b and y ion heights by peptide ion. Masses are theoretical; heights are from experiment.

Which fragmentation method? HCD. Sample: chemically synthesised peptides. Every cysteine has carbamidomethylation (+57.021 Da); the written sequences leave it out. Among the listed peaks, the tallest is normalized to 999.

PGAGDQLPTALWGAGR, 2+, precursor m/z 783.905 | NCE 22
155.081 19 b2
226.119 42 b3
232.140 41 y2
360.199 129 y4
398.167 460 b5
526.226 96 b6
546.278 123 y5
639.310 544 b7
735.378 39 y15²⁺
908.447 40 b10
928.500 999 y9
1021.531 83 b11
1041.584 130 y10
1169.643 273 y11
1207.611 30 b12

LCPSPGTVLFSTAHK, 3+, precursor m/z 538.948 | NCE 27
147.113 19 y1
272.148 4 y5²⁺
274.122 366 b2
284.172 14 y2
345.682 18 y6²⁺
355.209 18 y3
402.224 33 y7²⁺
451.758 6 y8²⁺
456.257 19 y4
458.207 6 b4
502.282 6 y9²⁺
530.793 5 y10²⁺
543.289 85 y5
579.319 803 y11²⁺
622.835 109 y12²⁺
671.362 999 y13²⁺
690.357 166 y6
713.329 32 b7
751.377 42 y14²⁺
803.441 124 y7
812.397 42 b8
902.509 43 y8
925.481 7 b9
1003.557 14 y9
1060.579 27 y10
1157.631 115 y11
1244.663 7 y12

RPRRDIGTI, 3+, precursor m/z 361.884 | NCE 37
132.102 999 y1
205.635 143 b3²⁺
233.150 267 y2
254.161 621 b2
283.685 538 b4²⁺
290.171 33 y3
337.695 22 y6²⁺
341.199 763 b5²⁺
397.741 239 b6²⁺
410.262 313 b3
426.252 307 b7²⁺
464.272 77 y8²⁺
476.775 47 b8²⁺
566.363 32 b4
674.383 31 y6

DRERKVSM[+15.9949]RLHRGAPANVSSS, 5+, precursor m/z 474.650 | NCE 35
106.050 999 y1
193.082 728 y2
272.135 14 b2
279.143 87 b4²⁺
280.114 35 y3
343.191 28 b5²⁺
392.208 21 b9³⁺
399.211 13 y12³⁺
401.178 16 b3
436.241 37 b7²⁺
451.244 92 y13³⁺
562.290 107 y16³⁺
626.339 81 b16³⁺
644.351 38 b10²⁺
664.354 437 b17³⁺
697.376 39 b18³⁺
726.387 14 b19³⁺

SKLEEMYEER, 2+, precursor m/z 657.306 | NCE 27
175.119 92 y1
216.134 548 b2
304.162 155 y2
329.218 220 b3
433.204 61 y3
458.261 105 b4
549.742 16 y8²⁺
587.304 56 b5
596.267 161 y4
613.790 157 y9²⁺
718.344 39 b6
727.308 234 y5
856.351 344 y6
881.407 17 b7
985.393 658 y7
1010.450 55 b8
1098.477 999 y8
1139.493 17 b9

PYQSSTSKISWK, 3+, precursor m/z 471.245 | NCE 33
147.113 923 y1
261.123 717 b2
331.205 108 y5²⁺
333.192 539 y2
374.721 109 y6²⁺
389.182 494 b3
420.224 999 y3
425.245 185 y7²⁺
468.761 199 y8²⁺
476.214 222 b4
512.277 394 y9²⁺
533.308 987 y4
540.272 102 b10²⁺
563.246 100 b5
576.306 380 y10²⁺
657.838 968 y11²⁺
661.403 268 y5
748.435 535 y6
849.483 260 y7
879.421 77 b8
936.515 334 y8
1023.547 868 y9

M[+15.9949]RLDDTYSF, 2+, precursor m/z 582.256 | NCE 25
166.086 476 y1
253.118 873 y2
304.144 10 b2
374.668 52 b6²⁺
416.182 45 y3
456.200 63 b7²⁺
499.716 226 b8²⁺
517.229 4 y4
532.255 36 b4
647.282 112 b5
748.329 480 b6
911.393 999 b7
998.425 398 b8

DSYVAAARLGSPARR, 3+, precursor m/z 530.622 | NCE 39
175.119 999 y1
201.632 1 y3²⁺
203.066 156 b2
250.159 53 y4²⁺
293.675 13 y5²⁺
322.185 9 y6²⁺
331.220 8 y2
366.130 73 b3
378.727 18 y7²⁺
402.257 5 y3
456.778 8 y8²⁺
465.198 13 b4
492.297 57 y9²⁺
499.310 27 y4
527.815 124 y10²⁺
563.334 444 y11²⁺
586.342 9 y5
612.868 243 y12²⁺
643.363 18 y6
694.399 60 y13²⁺
737.916 5 y14²⁺
756.448 16 y7
834.410 2 b8
912.549 7 y8

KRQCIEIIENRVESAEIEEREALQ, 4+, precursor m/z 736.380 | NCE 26
147.076 655 y1
260.160 104 y2
408.213 75 b6²⁺
464.755 112 b7²⁺
521.297 37 b8²⁺
609.656 38 b15³⁺
616.341 35 y5
652.670 103 b16³⁺
672.340 59 y17³⁺
733.379 40 b18³⁺
745.384 133 y6
815.419 40 b6
834.946 38 b13²⁺
871.441 85 b21³⁺
874.427 180 y7
886.942 44 y15²⁺
895.120 437 b22³⁺
913.981 74 b15²⁺
932.815 999 b23³⁺
951.464 82 y16²⁺
978.502 333 b16²⁺
987.511 71 y8
1008.006 83 y17²⁺
1035.044 54 b17²⁺
1064.548 59 y18²⁺